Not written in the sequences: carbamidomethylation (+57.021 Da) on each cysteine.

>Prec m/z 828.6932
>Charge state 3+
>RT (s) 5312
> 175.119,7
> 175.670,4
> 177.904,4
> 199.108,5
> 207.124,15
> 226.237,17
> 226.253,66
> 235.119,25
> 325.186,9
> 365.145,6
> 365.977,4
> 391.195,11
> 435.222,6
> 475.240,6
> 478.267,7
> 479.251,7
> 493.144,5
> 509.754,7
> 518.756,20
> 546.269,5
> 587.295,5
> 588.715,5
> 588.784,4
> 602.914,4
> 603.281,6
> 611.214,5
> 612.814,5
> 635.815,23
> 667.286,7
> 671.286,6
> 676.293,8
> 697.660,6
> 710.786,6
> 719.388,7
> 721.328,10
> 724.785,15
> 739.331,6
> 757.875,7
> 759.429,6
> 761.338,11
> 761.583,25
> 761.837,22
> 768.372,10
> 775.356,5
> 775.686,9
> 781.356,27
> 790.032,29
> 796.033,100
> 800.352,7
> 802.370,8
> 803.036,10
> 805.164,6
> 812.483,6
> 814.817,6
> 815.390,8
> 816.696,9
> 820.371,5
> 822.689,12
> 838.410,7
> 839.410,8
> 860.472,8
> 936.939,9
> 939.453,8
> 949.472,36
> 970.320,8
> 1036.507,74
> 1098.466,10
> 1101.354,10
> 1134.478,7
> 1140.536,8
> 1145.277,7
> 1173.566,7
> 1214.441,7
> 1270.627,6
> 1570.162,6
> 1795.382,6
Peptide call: (-17.03)-QTTS(+79.97)MDKDMIPHPTSGSTLSMR
Reliability: possible
Other candidates: (-17.03)-QT(+79.97)TSMDKDMIPHPTSGSTLSMR (unlikely); (-17.03)-QTT(+79.97)SMDKDMIPHPTSGSTLSMR (unlikely)
Protein's organism: Arabidopsis thaliana
Fragment matches for the leading candidate: y1 175.12, y8 838.41, y9 939.45, y10 1036.51, y10++ 518.76, y11 1173.57, y11++ 587.30, y12 1270.63, y12++ 635.82, y14++ 757.88, y15++ 815.39, y17++ 936.94, b8 970.32, b9 1101.35, b10 1214.44, b12++ 724.79, y10-H2O++ 509.75, b14-H2O++ 814.82, precursor-H3PO4+++ 796.03, precursor-H2O+++ 822.69

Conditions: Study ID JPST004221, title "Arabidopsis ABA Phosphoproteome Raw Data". Source species: Arabidopsis thaliana. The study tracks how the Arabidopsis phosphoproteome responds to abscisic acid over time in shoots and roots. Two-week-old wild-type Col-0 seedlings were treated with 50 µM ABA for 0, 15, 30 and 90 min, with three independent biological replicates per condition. Recorded for this sample: strain: Col-0; genotype: wild type; material: root; treatment: abscisic acid (ABA); dose: 50 µM; time: 0 min; extract: phosphopeptide enrichment (HAMMOC). Peptides were generated by digestion with trypsin. Mass spectrometer Q Exactive, fragmentation HCD.